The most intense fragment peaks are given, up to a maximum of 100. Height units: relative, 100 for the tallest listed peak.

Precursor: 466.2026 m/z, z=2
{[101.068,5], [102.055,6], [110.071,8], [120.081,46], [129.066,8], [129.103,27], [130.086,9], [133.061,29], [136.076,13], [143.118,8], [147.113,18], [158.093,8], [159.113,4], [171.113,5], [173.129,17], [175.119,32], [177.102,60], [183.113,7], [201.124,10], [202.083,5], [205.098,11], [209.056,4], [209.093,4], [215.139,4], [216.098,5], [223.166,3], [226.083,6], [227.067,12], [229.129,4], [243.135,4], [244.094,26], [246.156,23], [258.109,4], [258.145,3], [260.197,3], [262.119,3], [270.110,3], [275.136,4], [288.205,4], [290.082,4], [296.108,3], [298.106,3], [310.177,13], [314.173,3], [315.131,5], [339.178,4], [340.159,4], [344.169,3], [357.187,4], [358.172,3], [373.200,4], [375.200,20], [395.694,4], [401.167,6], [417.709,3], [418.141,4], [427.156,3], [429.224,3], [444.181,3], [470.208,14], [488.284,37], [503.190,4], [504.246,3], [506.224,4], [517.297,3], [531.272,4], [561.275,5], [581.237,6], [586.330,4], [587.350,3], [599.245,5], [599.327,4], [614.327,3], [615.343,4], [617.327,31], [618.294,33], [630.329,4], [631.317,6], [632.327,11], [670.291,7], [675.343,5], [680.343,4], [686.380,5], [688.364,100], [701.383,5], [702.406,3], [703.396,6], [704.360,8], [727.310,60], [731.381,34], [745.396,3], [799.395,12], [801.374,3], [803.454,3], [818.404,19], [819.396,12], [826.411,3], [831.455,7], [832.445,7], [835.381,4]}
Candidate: GFGAEC(+57.02)YK, probability 99%
Calculated monoisotopic mass: 930.3906 Da | Matched intensity: 29% | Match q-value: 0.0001 | Residues whose order the peaks leave open: G1-F2
What each peak is: 102.06: imm. E; 120.08: imm. F; 129.10: y1-H2O; 130.09: y1-NH3; 136.08: imm. Y; 147.11: y1; 177.10: a2; 205.10: b2; 258.11: internal-GAE; 262.12: b3; 310.18: y2; 418.14: internal-GAEC(+57.02); 470.21: y3; 581.24: y4-H2O; 599.25: y4; 670.29: y5; 727.31: y6

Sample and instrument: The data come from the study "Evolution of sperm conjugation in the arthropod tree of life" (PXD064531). Sample details: organism: Cuerna striata; material: spermatostyles (pooled from several males); extract: SDS-PAGE gel slice, in-gel tryptic digest; fraction: gel slice 2. Peptides were generated by digestion with trypsin. Acquisition instrument: Orbitrap Fusion Lumos.